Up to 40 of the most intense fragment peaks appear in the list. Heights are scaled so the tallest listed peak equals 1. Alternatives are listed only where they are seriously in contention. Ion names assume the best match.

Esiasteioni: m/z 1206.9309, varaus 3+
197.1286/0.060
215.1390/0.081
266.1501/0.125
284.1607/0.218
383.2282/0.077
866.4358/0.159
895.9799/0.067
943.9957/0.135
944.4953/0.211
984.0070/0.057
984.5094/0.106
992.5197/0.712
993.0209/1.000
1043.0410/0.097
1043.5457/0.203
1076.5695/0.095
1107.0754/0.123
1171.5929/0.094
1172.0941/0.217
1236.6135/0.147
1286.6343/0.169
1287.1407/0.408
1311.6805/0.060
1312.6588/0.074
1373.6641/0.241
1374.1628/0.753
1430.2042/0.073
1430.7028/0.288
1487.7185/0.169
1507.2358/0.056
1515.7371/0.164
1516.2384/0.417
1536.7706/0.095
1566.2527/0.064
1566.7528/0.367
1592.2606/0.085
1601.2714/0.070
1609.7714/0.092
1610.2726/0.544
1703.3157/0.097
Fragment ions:
197.13	b2-H2O
215.14	b2
284.16	b3-H2O
383.23	b4-H2O
866.44	y7
944.00	y16 2+
944.50	y16 2+ isotope
984.01	y17-NH3 2+
984.51	y17-NH3 2+ isotope
992.52	y17 2+
993.02	y17 2+ isotope
1043.04	y18 2+
1043.55	y18 2+ isotope
1076.57	y9
1107.08	y19 2+
1171.59	y20 2+
1172.09	y20 2+ isotope
1286.63	y22 2+
1287.14	y22 2+ isotope
1373.66	y23 2+
1374.16	y23 2+ isotope
1430.20	y24 2+
1507.24	y26-NH3 2+
1515.74	y26 2+
1516.24	y26 2+ isotope
1536.77	y13
1566.25	y27 2+
1601.27	y28-NH3 2+
1609.77	y28 2+
Peptide call: ITSVSTGNLC[Propionamide]TEEQTPPPRPEAYPIPTQTYTR
Estimated confidence: 40%
Not ruled out: another sequence or form (confidence 60%)

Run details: The origin of the sample is Homo sapiens. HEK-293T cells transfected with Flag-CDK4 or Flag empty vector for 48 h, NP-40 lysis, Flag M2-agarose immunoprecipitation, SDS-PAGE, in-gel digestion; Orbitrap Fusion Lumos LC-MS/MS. Conditions of this sample: strain: HEK-293T; material: cells; genotype: Flag empty vector; treatment: anti-Flag immunoprecipitation; time: 48 h after transfection; extract: Flag M2-agarose pull-down, SDS-PAGE. Peptides were generated by digestion with trypsin. Instrument and fragmentation method: Orbitrap Fusion Lumos, HCD.